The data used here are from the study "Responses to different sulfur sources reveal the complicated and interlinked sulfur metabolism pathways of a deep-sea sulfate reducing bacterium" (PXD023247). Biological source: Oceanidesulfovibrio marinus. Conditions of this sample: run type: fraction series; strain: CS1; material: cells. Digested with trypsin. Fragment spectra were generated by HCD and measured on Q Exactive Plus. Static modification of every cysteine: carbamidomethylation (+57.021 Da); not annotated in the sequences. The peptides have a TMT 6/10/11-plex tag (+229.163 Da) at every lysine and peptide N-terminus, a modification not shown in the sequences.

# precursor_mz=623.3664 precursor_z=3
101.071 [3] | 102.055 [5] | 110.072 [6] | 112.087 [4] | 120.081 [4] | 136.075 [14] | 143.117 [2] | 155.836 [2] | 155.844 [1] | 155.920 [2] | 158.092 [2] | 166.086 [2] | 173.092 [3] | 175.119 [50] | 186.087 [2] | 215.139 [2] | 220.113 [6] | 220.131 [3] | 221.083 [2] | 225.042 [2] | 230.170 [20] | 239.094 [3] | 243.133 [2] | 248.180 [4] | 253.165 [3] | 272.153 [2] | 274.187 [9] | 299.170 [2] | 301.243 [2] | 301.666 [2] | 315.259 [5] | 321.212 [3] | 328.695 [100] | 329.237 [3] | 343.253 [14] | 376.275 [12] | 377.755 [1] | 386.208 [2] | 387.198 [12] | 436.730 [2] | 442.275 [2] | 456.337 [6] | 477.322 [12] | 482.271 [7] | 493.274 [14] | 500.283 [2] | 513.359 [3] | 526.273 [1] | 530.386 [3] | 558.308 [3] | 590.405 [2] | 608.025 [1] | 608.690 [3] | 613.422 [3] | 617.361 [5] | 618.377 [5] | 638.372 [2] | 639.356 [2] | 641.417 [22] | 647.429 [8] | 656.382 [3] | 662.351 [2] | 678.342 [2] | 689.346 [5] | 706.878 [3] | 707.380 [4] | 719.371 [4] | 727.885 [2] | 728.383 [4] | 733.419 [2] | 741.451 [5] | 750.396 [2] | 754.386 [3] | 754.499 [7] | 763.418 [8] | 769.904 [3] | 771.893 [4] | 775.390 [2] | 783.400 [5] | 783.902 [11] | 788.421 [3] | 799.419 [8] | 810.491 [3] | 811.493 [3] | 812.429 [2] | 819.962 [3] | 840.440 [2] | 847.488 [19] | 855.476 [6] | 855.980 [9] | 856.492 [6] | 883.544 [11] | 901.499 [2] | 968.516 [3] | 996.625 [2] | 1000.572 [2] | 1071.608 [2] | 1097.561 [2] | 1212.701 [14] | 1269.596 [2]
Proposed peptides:
- IIGQIELTDLRPDR - 0.99
Modifications: only the fixed ones | Matched intensity: 62% | Bond coverage: 12 of 13 | Order not shown by the fragments: P12-D13
Matched peaks: y5^2+ at 328.695; y1 at 175.119; b4 at 641.417; cleaved tag at 230.170; b13^2+ at 847.488; b9 at 1212.701; b1 at 343.253; y8^2+ at 493.274; y3 at 387.198; b6 at 883.544; y13^2+ at 763.418; internal DLRP at 482.271; b5 at 754.499; b2 at 456.337; imm(E) at 102.055; precursor-H2O^3+ at 617.361; b11^2+ at 741.451; a1 at 315.259; y12^2+ iso1 at 707.380; imm(R-NH3) at 112.087; imm(Q) at 101.071; b3 at 513.359; y12^2+ at 706.878; y6-NH3 at 754.386; a4 at 613.422; y5 at 656.382; y8-NH3 at 968.516; y5-NH3 at 639.356; internal IE at 243.133; internal IGQ at 299.170; internal LT at 215.139; b7 at 996.625; y5-H2O at 638.372; y1-NH3 at 158.092; y7^2+ at 436.730; internal GQ at 186.087; y6^2+ at 386.208; y9-NH3 at 1097.561; y4^2+ at 272.153; y4-NH3 at 526.273
Looks chimeric with: NVDMVLVAHDNQIYGLTK/4 at m/z 622.85, with y1 at 376.275; y2 at 477.322; b3 at 558.308; y3 at 590.405; y4 at 647.429; b4 at 689.346; b5 at 788.421; y5 at 810.491; b6 at 901.499; b7 at 1000.572; b8 at 1071.608